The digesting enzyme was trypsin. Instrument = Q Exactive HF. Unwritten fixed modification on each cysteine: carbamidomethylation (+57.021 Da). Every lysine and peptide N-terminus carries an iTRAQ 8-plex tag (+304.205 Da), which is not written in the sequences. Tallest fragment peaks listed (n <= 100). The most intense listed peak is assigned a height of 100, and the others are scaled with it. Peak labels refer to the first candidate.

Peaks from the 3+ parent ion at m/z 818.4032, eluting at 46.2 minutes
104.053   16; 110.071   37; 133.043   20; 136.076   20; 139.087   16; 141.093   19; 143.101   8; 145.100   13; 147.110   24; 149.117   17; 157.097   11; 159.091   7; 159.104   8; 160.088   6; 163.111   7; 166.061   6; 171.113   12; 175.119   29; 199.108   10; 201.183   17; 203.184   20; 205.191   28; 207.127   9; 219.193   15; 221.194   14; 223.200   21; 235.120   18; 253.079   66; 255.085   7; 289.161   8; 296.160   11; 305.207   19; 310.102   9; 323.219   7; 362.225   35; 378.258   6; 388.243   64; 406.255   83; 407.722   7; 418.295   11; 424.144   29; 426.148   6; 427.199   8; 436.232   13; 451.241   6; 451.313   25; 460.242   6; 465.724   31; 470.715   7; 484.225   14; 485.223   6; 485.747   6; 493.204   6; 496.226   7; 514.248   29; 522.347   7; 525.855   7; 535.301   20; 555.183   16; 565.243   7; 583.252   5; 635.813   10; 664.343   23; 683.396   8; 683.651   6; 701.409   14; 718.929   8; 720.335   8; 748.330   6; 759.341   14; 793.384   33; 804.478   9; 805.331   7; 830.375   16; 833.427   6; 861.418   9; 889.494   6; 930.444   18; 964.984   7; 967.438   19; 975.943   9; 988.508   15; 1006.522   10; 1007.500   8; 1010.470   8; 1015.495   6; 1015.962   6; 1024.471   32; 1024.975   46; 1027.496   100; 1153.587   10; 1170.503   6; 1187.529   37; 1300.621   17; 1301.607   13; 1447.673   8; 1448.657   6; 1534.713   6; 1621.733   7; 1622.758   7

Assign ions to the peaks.
175.12  y1
289.16  y2
436.23  y3
535.30  y4
664.34  y5
793.38  y6
930.44  y7
465.72  y7^2+
1027.50  y8
514.25  y8^2+
1187.53  y9
1300.62  y10
1447.67  y11
1534.71  y12
1621.73  y13
975.94  y16^2+
1024.47  y17^2+
406.26  b1
701.41  b4
1006.52  b7
1153.59  b8
1010.47  y8-NH3
1170.50  y9-NH3
759.34  y12-NH3^2+
967.44  y16-NH3^2+
1015.96  y17-NH3^2+
683.40  b4-H2O
988.51  b7-H2O
378.26  a1
171.11  internal PT-CO
199.11  internal PT
235.12  internal PH
296.16  internal PPT
427.20  internal PPTM
493.20  internal PHEE
104.05  immonium M
110.07  immonium H
133.04  immonium C(cam)
1024.98  y17^2+ M+1

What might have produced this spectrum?
TPPTMSSFLCPHEEVFNR (0.99)

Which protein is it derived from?
Peritrophin-44-like protein (C7M84_008578, A0A423T995), residues 185 to 202; the same sequence is also encoded elsewhere (other genes: 1).

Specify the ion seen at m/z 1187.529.
Identity of m/z 1187.529: y9 - the last 9 residues (CPHEEVFNR), charge 1+.

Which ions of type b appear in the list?
b1, b4, b7 and b8.